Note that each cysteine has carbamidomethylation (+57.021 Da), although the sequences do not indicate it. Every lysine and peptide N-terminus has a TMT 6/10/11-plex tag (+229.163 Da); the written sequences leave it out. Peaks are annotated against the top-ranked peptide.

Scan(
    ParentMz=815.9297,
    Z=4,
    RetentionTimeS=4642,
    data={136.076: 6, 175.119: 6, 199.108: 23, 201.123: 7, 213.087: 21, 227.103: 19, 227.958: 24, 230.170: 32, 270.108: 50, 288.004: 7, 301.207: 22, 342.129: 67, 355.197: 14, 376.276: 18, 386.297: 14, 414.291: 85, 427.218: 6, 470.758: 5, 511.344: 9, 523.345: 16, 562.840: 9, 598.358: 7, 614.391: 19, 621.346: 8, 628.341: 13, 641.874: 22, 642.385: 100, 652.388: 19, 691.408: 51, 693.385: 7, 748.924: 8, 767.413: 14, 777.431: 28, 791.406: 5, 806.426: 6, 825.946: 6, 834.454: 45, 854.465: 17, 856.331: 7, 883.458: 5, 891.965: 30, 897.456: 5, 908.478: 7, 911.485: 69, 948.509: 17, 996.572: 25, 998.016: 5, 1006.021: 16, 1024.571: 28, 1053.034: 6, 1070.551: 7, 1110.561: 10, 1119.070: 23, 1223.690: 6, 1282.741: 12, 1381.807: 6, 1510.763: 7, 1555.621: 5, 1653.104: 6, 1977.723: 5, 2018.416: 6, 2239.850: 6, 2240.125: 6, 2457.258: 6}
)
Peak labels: 376.276 y(1)+; 523.345 y(2)+; 652.388 y(3)+; 767.413 y(4)+; 562.840 y(5)++; 598.358 y(6)++; 1282.741 y(7)+; 641.874 y(7)++; 1381.807 y(8)+; 691.408 y(8)++; 748.924 y(9)++; 777.431 y(10)++; 834.454 y(11)++; 891.965 y(12)++; 948.509 y(13)++; 1006.021 y(14)++; 1070.551 y(15)++; 1119.070 y(16)++; 301.207 b(1)+; 414.291 b(2)+; 511.344 b(3)+; 642.385 b(4)+; 854.465 b(6)+; 911.485 b(7)+; 1024.571 b(8)+; 825.946 y(11)-NH3++; 883.458 y(12)-NH3++; 1110.561 y(16)-NH3++; 386.297 a(2)+; 614.391 a(4)+; 996.572 a(8)+; 199.108 int. PE-CO; 213.087 int. PD; 227.103 int. PE; 270.108 int. PDG; 342.129 int. PED; 230.170 tag ion
Match: ALPMPDGLPEDIDNGDVSAKDEFK, 99%
Calculated mass: 3259.6891 Da
Precursor mass error: +0.2 ppm
Explained intensity: 83%
Cleavages seen: 22 of 23
Taxon: Drosophila melanogaster
Measured neutral mass: 3259.690 Da
Residues the ladder does not order: P5-D6

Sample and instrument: Derived from Drosophila melanogaster. The sample: material: embryos; time: 18-24 h after egg laying; extract: anti-HA immunoprecipitation; mixed conditions: BRWD3-HA IP and Oregon-R control IP, 3 replicates each. Digestion enzyme: trypsin. Acquired on Orbitrap Fusion with HCD.